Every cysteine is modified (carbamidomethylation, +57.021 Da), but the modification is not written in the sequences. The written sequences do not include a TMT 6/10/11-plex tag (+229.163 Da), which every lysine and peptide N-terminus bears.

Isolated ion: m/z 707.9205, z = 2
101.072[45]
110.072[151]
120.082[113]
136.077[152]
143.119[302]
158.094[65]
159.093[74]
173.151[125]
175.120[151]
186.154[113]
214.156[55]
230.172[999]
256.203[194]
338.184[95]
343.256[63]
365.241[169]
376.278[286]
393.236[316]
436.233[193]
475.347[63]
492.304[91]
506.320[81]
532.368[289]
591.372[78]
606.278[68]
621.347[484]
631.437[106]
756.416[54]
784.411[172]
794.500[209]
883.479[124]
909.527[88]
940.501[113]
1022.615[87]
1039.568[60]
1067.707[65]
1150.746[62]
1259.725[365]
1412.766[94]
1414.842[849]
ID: YLDYVGVK
Confidence: very high, 99%
Mods: only the fixed ones
Molecular formula: C62[13C]8H109N11[15N]2O17
Calculated monoisotopic mass: 1413.8273 Da
Precursor mass error: -0.6 ppm
Share of listed intensity explained: 65%
Bonds covered: 7 of 7
Species: Cupriavidus necator
Neutral mass: 1413.826 Da
Termini: one end was not made by the enzyme
Ion assignments:
136.077	imm Y
230.172	whole tag
365.241	a1
376.278	y1
393.236	b1
475.347	y2
506.320	b2
532.368	y3
621.347	b3
631.437	y4
756.416	a4
784.411	b4
794.500	y5
883.479	b5
909.527	y6
940.501	b6
1022.615	y7
1039.568	b7
1414.842	precursor

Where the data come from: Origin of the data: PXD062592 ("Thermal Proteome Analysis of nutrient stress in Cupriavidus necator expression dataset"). Biological source: Cupriavidus necator H16. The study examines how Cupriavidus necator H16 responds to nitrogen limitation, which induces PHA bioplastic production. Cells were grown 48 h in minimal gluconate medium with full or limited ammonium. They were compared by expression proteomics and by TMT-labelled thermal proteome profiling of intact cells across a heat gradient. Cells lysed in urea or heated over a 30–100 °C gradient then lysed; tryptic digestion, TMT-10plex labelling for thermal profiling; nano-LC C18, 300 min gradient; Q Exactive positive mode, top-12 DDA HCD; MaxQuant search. Sample conditions: strain: H16; material: cells. Cleavage enzyme: trypsin. Instrument: Q Exactive. Charge deconvolution was applied to those fragments whose charge was readable.